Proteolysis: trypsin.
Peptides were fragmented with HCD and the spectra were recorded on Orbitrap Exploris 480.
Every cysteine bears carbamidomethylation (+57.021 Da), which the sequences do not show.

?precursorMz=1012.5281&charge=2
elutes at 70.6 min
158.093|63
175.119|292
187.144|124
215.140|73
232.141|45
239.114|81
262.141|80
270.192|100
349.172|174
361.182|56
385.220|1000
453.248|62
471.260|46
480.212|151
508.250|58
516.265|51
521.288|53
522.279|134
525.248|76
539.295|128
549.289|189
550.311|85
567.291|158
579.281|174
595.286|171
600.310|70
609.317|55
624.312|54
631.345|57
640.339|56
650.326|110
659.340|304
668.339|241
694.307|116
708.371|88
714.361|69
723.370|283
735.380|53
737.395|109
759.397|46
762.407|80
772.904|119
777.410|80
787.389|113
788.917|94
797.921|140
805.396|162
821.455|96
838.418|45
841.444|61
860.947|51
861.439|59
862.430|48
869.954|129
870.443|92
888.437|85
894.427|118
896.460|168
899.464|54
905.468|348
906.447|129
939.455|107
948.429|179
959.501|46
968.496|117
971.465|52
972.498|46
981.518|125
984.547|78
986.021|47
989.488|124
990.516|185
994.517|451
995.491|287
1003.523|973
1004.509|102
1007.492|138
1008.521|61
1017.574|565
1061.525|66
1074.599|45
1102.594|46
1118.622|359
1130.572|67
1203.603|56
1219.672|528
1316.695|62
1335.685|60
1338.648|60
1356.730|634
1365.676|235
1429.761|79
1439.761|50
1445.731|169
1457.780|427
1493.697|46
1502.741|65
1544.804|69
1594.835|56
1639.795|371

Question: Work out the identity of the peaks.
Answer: {"y1": 175.119, "y3": 361.182, "y4": 508.250, "y5": 595.286, "y6": 708.371, "y7": 821.455, "y9": 1017.574, "y10": 1118.622, "y11": 1219.672, "y12": 1356.730, "y13": 1457.780, "y14": 1594.835, "y14(2+)": 797.921, "y15(2+)": 841.444, "y16(2+)": 869.954, "y17(2+)": 905.468, "b2": 215.140, "b6": 567.291, "b7": 668.339, "b8": 805.396, "b9": 906.447, "b10": 1007.492, "b12": 1203.603, "b13": 1316.695, "b17(2+)": 860.947, "y1-17": 158.093, "y13-18": 1439.761, "y14-18(2+)": 788.917, "y16-17(2+)": 861.439, "y17-18(2+)": 896.460, "b7-18": 650.326, "b8-18": 787.389, "b9-18": 888.437, "b10-18": 989.488, "a2": 187.144, "a6": 539.295, "a7": 640.339, "p-18(2+)": 1003.523, "HT internal": 239.114}

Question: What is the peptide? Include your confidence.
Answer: TIAGSHTHTTPVLLSFGER
P(correct): 90%